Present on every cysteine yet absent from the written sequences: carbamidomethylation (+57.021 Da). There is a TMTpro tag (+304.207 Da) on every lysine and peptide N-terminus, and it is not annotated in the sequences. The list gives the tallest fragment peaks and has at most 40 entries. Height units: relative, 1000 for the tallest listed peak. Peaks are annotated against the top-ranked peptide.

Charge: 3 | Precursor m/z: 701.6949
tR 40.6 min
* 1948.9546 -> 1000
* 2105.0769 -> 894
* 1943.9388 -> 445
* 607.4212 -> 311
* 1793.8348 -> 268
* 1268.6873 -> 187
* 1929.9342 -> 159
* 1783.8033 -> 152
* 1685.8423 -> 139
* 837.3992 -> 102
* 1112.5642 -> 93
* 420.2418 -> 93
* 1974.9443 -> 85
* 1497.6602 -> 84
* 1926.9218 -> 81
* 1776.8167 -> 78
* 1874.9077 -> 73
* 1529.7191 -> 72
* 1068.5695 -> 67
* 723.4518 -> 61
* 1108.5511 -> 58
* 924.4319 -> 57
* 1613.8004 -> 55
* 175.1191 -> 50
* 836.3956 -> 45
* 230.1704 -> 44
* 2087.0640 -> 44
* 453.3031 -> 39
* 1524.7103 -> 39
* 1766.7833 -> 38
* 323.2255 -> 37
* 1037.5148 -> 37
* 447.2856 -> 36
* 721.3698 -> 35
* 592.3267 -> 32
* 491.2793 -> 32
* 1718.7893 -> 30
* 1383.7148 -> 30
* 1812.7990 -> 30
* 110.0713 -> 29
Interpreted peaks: 175.1191 -> y(1) +R; 607.4212 -> y(2) +K; 420.2418 -> b(1) +D; 491.2793 -> b(2) +A; 592.3267 -> b(3) +T; 721.3698 -> b(4) +E; 836.3956 -> b(5) +D
Best hit: DATEDSITEDDKR
Confidence: probable
Close rivals: none found
Modified residues: only the fixed ones | Chemical formula: C74[13C]14H145N19[15N]4O35 | Monoisotopic mass: 2102.0625 Da | Precursor error: +0.2 ppm | Intensity explained: 11% | Neutral mass: 2102.063 Da

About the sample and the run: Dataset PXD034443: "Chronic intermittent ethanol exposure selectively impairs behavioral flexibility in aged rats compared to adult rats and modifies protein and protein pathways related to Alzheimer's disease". This one is from Rattus norvegicus. The sample: material: hippocampus; time: young adult (8 weeks old at start); tmt mix: ethanol gavage and water gavage rats; fraction: 2. Proteolysis was carried out with trypsin. The data come from Q Exactive HF.